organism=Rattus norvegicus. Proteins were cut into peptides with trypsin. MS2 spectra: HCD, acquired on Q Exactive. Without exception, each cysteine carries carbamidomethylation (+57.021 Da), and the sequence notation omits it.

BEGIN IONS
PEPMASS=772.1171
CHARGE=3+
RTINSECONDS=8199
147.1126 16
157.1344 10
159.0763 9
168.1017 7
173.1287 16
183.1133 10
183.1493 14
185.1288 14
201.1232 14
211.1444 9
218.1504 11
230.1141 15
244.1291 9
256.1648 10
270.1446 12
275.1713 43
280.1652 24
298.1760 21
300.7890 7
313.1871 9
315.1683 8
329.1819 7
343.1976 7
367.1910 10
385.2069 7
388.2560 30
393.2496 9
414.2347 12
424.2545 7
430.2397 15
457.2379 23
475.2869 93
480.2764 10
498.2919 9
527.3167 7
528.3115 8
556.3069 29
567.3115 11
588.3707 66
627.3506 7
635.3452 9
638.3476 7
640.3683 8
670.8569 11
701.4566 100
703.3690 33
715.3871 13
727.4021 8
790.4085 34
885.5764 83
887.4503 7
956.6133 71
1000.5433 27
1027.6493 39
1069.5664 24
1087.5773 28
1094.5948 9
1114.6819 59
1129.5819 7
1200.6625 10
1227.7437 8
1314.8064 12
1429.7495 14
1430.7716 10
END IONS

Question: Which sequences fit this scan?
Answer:
1. DKNVVFSPLSISAALAILSLGAK [99%]

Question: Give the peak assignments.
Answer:
- y1, 147.1126
- y2, 218.1504
- y3, 275.1713
- y4, 388.2560
- y5, 475.2869
- y6, 588.3707
- y7, 701.4566
- y9, 885.5764
- y10, 956.6133
- y11, 1027.6493
- y12, 1114.6819
- y14, 1314.8064
- b2, 244.1291
- b4, 457.2379
- b5, 556.3069
- b7, 790.4085
- b9, 1000.5433
- b10, 1087.5773
- b11, 1200.6625
- b14++, 715.3871
- y2-NH3, 201.1232
- b5-NH3++, 270.1446
- b10-H2O, 1069.5664
- b12-H2O++, 635.3452
- b13-H2O++, 670.8569
- a5, 528.3115
- int. AL-CO, 157.1344
- int. SA, 159.0763
- int. PL-CO, 183.1493
- int. AL, 185.1288
- int. PL, 211.1444
- int. SAA, 230.1141
- int. AAL, 256.1648
- int. SPL-H2O, 280.1652
- int. SPL, 298.1760
- int. NVV, 313.1871
- int. SLGA, 329.1819
- int. ISAA, 343.1976
- int. SPLS, 385.2069
- int. PLSIS, 498.2919

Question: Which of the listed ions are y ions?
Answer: y1, y2, y3, y4, y5, y6, y7, y9, y10, y11, y12 and y14.

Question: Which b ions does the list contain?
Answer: b2, b4, b5, b7, b9, b10, b11 and b14.

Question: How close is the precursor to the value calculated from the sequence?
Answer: Calculated m/z 772.1175 implies an error of -0.6 ppm.

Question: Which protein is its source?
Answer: Serine protease inhibitor A3K (Serpina3k, P05545), residues 66 to 88 (other genes whose proteins hold it: 1).